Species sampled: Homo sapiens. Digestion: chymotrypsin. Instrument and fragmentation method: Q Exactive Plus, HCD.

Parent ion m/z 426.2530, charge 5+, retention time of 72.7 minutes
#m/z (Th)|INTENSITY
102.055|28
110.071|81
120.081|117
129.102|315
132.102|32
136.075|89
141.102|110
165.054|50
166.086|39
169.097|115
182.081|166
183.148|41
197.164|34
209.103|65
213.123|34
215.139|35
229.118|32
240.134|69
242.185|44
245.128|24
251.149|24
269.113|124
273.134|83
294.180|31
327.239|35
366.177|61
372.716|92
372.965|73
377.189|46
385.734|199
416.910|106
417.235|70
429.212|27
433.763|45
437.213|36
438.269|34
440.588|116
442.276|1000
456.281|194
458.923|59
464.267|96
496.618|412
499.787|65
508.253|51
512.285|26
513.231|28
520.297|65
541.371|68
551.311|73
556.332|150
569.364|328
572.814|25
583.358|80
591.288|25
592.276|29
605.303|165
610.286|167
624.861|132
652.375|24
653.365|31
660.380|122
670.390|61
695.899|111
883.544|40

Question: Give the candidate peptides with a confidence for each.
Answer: KVVEIAPAAHLDPQLRTRL
Posterior probability: 0.99

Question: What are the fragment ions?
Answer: y1 +L at 132.102; y7 at 883.544; y7++ at 442.276; y8++ +D at 499.787; y9++ +L at 556.332; y10++ +H at 624.861; y10+++ at 416.910; y11++ +A at 660.380; y11+++ at 440.588; y12++ +A at 695.899; y12+++ at 464.267; y13+++ +P at 496.618; y14+++ +A at 520.297; b3 +KVV at 327.239; b4 +E at 456.281; b5 +I at 569.364; y7-NH3++ at 433.763; b4-H2O at 438.269; a5 at 541.371; AP-CO internal at 141.102; AP internal at 169.097; AH internal at 209.103; VE internal at 229.118; APA internal at 240.134; HL internal at 251.149; HLD internal at 366.177; AHLD internal at 437.213; PAAHLD internal at 605.303; Imm-E at 102.055; Imm-H at 110.071